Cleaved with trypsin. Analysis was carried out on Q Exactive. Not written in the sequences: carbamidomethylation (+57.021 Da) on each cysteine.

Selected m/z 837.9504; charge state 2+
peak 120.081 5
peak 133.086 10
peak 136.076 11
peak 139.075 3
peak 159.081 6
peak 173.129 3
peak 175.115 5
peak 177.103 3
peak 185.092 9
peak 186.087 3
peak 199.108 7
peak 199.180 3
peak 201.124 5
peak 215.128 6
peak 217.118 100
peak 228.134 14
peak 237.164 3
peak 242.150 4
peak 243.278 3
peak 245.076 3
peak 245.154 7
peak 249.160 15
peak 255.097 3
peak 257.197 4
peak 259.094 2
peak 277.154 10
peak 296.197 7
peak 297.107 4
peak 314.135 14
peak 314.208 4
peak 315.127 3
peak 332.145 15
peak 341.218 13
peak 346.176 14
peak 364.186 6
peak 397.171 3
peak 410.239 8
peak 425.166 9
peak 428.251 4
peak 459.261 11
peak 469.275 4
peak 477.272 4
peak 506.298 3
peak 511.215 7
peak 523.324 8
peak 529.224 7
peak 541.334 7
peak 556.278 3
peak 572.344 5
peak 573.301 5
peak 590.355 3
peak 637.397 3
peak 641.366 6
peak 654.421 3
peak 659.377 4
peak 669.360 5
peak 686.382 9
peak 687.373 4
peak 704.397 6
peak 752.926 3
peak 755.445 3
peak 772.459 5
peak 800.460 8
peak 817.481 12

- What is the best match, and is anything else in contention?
  YISILNIIQGEVDPT, probability 99%

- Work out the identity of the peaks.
  - y2, 217.118
- y3, 332.145
- b2, 277.154
- b3, 364.186
- b4, 477.272
- b5, 590.355
- b6, 704.397
- b7, 817.481
- y2-H2O, 199.108
- y3-H2O, 314.135
- b3-H2O, 346.176
- b4-H2O, 459.261
- b5-H2O, 572.344
- b6-H2O, 686.382
- b6-NH3, 687.373
- b7-NH3, 800.460
- a2, 249.160
- internal IS-CO, 173.129
- internal QG, 186.087
- internal IS, 201.124
- internal LN, 228.134
- internal IQ, 242.150
- internal ISI-H2O, 296.197
- internal ISI, 314.208
- internal QGE, 315.127
- internal ILN, 341.218
- internal SILN, 428.251
- internal NIIQ, 469.275
- imm. Y, 136.076

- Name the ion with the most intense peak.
  The signal at m/z 217.118 is annotated y2: the last 2 residues (PT), charge 1+.

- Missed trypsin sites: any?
  Count: 0.